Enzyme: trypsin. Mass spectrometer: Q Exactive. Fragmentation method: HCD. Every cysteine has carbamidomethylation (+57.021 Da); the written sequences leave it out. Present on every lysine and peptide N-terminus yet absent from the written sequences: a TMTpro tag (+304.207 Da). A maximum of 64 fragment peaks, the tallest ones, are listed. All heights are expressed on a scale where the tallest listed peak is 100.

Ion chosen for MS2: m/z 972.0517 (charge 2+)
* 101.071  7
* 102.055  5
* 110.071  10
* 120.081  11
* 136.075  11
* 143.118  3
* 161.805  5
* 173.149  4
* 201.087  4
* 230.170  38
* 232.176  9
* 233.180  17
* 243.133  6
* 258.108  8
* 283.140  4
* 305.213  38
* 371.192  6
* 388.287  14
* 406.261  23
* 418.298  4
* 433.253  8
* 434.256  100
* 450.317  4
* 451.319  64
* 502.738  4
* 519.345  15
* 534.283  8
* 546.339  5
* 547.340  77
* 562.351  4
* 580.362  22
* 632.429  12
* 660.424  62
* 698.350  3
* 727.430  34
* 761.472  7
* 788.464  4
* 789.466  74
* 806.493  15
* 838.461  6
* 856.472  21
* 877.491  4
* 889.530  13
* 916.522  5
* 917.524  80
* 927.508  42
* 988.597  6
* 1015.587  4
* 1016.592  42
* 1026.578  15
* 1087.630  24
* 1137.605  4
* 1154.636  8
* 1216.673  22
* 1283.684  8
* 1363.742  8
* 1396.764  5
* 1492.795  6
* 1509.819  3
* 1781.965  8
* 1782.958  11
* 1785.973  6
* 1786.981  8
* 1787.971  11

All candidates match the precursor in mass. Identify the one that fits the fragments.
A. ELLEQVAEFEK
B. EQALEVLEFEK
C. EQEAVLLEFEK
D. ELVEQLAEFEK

ELLEQVAEFEK, labeled A.

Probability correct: 99%
Explained peaks: [(101.071, "imm Q"), (102.055, "imm E"), (120.081, "imm F"), (201.087, "internal AE"), (243.133, "internal LE"), (258.108, "internal EQ"), (305.213, "tag ion"), (371.192, "internal LEQ"), (406.261, "a1"), (434.256, "b1"), (451.319, "y1"), (519.345, "a2"), (547.340, "b2"), (562.351, "y2-H2O"), (580.362, "y2"), (632.429, "a3"), (660.424, "b3"), (727.430, "y3"), (761.472, "a4"), (789.466, "b4"), (838.461, "y4-H2O"), (856.472, "y4"), (889.530, "a5"), (917.524, "b5"), (927.508, "y5"), (988.597, "a6"), (1016.592, "b6"), (1026.578, "y6"), (1087.630, "b7"), (1137.605, "y7-NH3"), (1154.636, "y7"), (1216.673, "b8"), (1283.684, "y8"), (1363.742, "b9"), (1396.764, "y9"), (1492.795, "b10")]